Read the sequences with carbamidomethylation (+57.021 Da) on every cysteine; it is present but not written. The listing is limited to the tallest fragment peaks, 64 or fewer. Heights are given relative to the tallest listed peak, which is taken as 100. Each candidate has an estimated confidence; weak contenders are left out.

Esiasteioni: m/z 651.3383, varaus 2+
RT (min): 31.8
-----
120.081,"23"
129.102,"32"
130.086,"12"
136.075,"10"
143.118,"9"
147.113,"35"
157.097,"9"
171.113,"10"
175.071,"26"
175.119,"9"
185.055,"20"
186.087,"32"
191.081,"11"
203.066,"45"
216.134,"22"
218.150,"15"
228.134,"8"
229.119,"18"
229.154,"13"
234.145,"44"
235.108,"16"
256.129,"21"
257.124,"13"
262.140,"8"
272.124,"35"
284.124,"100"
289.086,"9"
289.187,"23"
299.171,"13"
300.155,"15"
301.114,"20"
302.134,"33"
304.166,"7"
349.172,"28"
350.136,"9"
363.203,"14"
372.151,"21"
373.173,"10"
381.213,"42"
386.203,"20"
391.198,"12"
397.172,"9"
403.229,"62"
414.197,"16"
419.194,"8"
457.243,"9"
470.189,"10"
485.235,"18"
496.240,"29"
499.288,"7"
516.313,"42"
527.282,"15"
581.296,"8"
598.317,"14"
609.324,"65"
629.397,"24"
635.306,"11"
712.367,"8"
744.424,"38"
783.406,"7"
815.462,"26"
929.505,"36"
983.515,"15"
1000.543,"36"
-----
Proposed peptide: DSVANADIINAAK (prob. 0.99)
Modified residues: none | Mass error: -0.2 ppm | Intensity explained: 61% | Backbone bonds with an ion: 11 of 12 | Precursor neutral mass: 1300.662 Da
Annotation:
284.124  b3-H2O
403.229  y4
203.066  b2
516.313  y5
744.424  y7
929.505  y9
1000.543  y10
147.113  y1
302.134  b3
129.102  y1-H2O
186.087  AN internal
175.071  a2
815.462  y8
629.397  y6
289.187  y3
372.151  ANAD internal
386.203  y4-NH3
185.055  b2-H2O
301.114  NAD internal
229.119  DI internal
414.197  NADI internal
300.155  ADI internal
218.150  y2
983.515  y10-NH3
299.171  INA internal
257.124  ANA internal
130.086  y1-NH3
470.189  b5-NH3
171.113  VA internal
373.173  b4
143.118  VA-CO internal
228.134  IN internal
499.288  y5-NH3

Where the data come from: The sample was prepared from Homo sapiens. Fragmented by HCD.